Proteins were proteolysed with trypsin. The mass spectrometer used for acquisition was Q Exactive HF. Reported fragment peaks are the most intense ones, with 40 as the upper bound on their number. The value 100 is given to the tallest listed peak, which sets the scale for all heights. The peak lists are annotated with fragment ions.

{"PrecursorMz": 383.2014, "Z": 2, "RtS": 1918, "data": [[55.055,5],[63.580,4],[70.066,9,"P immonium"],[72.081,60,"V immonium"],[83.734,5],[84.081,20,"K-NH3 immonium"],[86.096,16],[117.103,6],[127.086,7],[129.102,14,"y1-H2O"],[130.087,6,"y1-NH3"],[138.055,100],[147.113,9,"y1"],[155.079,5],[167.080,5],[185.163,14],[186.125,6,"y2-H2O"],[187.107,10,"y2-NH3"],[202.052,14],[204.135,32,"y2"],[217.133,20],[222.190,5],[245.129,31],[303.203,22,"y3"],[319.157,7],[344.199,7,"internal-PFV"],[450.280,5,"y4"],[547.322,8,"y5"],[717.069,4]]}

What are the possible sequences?
* AM(ox)PFVGK, secure, 99%

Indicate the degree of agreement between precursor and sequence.
-1.1 ppm, based on a calculated m/z of 383.2018.

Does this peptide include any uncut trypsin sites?
There are none.

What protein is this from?
Ketol-acid reductoisomerase (NADP(+)) (ilvC, Q04M32, Streptococcus pneumoniae), residues 324 to 330.